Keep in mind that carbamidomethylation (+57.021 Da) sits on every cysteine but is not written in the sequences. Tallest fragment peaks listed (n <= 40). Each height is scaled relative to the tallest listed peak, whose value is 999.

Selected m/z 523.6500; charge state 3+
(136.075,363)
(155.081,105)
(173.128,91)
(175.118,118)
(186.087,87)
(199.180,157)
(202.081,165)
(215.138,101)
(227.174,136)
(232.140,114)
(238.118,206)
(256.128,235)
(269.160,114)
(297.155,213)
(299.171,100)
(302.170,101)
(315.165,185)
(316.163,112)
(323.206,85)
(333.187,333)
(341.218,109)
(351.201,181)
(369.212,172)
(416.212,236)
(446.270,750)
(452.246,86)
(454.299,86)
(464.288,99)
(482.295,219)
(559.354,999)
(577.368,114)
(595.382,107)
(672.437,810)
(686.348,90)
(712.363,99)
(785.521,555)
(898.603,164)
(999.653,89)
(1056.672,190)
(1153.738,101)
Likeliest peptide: (+43.01)-ASITPGTILIILTGR
Conf.: 99%
PTMs: carbamylation on the N-terminus; Molecular formula: C70H125N19O21; Calculated mass: 1567.9297 Da; Precursor error: -1.0 ppm; Matched intensity: 80%; Protein match: Large ribosomal subunit protein eL6 (RPL6, Q02878); Location: 142-156; Organism: Homo sapiens
What each peak is: 175.118: y1, 232.140: y2, 333.187: y3, 446.270: y4, 559.354: y5, 672.437: y6, 785.521: y7, 898.603: y8, 999.653: y9, 1056.672: y10, 577.368: y11++, 202.081: b2, 315.165: b3, 416.212: b4, 316.163: y3-NH3, 297.155: b3-H2O, 155.081: int(PG), 199.180: int(IL-CO), 215.138: int(IT), 227.174: int(IL), 238.118: int(TPG-H2O), 256.128: int(TPG), 302.170: int(SIT), 369.212: int(ITPG), 482.295: int(PGTIL), 595.382: int(PGTILI)

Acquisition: Sampled organism(s): Homo sapiens. Sample conditions: run type: fraction series; strain: HEK293; material: cells; dose: 1 mg peptide; fraction: 03. enzyme=trypsin. The data were collected using HCD fragmentation.